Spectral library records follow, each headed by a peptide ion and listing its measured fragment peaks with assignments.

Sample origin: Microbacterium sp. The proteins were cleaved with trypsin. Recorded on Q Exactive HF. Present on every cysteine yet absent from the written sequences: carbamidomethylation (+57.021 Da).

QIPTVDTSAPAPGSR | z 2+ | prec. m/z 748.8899
129.066(10), 129.102(4), 169.133(5), 171.113(14) [internal PT-CO], 181.097(14) [internal PT-H2O],
196.144(24), 197.129(31), 199.108(21) [internal PT], 214.155(67) [a2], 224.138(19) [b2-H2O],
242.150(15) [b2], 280.166(6) [internal PTV-H2O], 298.175(3) [internal PTV], 405.215(4), 413.203(20) [internal PTVD],
416.225(12) [y4], 584.314(41) [y6], 628.315(6) [y13 2+], 654.313(3), 655.355(18) [y7],
742.380(20) [y8], 843.430(29) [y9], 958.460(38) [y10], 1057.531(20) [y11], 1158.575(10) [y12],
1237.603(3), 1255.627(100) [y13]
Match confidence: almost certain, 99%